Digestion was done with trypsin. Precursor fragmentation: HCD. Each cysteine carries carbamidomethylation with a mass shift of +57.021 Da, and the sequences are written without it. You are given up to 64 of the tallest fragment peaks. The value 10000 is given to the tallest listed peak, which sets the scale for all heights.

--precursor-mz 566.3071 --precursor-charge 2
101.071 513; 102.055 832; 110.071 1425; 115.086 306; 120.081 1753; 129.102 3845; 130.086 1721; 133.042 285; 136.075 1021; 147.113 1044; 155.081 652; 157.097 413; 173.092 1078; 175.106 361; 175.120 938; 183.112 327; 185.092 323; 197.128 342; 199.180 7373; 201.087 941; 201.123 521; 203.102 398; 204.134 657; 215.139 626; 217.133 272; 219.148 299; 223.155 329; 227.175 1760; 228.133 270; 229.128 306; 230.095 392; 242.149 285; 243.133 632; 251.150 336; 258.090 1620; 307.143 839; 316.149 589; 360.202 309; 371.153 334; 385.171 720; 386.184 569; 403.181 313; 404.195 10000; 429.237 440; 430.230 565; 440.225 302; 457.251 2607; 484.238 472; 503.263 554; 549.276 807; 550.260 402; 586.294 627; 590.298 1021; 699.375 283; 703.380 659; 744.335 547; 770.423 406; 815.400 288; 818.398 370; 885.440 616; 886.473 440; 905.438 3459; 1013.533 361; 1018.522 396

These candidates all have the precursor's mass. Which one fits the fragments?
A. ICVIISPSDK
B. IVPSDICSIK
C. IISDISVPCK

C. Ion types: b and y; matched: 2 for A, 2 for B and 11 for C.

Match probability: 99%
Fragment matches: 129.102 [y_1-H2O], 130.086 [y_1-NH3], 133.042 [imm. C(cam)], 147.113 [y_1], 183.112 [int IS-H2O], 197.128 [int VP], 199.180 [a_2], 201.123 [int IS], 227.175 [b_2], 230.095 [int PC-CO], 258.090 [int PC], 307.143 [y_2], 316.149 [int ISD], 386.184 [y_3-H2O], 403.181 [int SDIS], 404.195 [y_3], 429.237 [b_4], 503.263 [y_4], 590.298 [y_5], 703.380 [y_6], 818.398 [y_7], 905.438 [y_8], 1018.522 [y_9]